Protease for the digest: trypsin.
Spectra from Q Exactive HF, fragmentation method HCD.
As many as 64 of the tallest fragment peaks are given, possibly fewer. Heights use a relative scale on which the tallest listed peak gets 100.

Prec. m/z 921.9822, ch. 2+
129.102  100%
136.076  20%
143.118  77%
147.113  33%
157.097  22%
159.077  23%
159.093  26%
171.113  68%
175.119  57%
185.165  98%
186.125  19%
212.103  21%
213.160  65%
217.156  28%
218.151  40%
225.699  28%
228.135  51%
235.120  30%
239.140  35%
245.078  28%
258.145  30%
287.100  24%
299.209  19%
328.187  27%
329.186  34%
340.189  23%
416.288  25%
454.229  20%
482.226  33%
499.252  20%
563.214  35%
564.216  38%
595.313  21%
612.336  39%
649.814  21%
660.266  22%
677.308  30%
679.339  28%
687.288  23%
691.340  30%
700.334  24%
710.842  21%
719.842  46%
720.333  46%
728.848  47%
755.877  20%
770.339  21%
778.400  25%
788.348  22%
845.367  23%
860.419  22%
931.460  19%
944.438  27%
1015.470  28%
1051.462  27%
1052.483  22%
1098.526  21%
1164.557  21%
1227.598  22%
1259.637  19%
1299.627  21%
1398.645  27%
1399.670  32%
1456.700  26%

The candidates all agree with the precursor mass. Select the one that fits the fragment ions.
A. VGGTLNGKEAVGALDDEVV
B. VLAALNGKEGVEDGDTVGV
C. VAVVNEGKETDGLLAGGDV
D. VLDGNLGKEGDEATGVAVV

The peptide is VLDGNLGKEGDEATGVAVV (D).

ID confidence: high
Annotated peaks: y2 +VV 217.156, b2 +VL 213.160, b3 +D 328.187, b5 +GN 499.252, b6 +L 612.336, b12 1227.598, b13++ +A 649.814, b14 +T 1399.670, b14++ 700.334, b15 +G 1456.700, b15++ 728.848, b5-NH3 482.226, b6-NH3 595.313, b14-H2O++ 691.340, b15-H2O++ 719.842, b15-NH3++ 720.333, a2 185.165, internal GVA 228.135, internal TGV 258.145, internal DGN 287.100, internal LGK 299.209